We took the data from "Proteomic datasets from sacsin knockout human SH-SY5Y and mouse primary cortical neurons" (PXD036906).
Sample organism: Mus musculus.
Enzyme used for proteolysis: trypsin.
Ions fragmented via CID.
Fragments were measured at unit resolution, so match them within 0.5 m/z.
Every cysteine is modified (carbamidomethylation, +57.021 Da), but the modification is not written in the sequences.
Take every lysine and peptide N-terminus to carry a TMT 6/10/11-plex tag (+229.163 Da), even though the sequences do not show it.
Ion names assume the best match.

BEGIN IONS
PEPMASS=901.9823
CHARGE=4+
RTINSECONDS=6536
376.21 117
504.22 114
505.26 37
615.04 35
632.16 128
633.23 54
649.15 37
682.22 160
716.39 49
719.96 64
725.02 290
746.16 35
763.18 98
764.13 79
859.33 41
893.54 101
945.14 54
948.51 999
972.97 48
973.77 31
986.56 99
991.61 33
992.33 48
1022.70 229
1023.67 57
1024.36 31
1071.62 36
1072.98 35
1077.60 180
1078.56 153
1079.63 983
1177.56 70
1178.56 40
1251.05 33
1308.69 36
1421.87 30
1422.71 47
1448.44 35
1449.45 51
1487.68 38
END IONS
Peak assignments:
376.21,y1 +K
504.22,y2 +Q
632.16,y3 +Q
763.18,y4 +M
1448.44,y10
725.02,y10++
945.14,y14++
972.97,b16++
1022.70,b17++ +V
1421.87,b24++
505.26,y2 iso1
633.23,y3 iso1
First choice: FDGILGMGYPHISVNNVLPVFDNLMQQK (prob. 90%)
Elemental formula: C159[13C]8H260N38[15N]2O44S2
Precursor error: +0.4 ppm
Share of listed intensity explained: 26%
Observed mass: 3603.900 Da
Order not fixed by the main ion series: F1-V14, P19-L24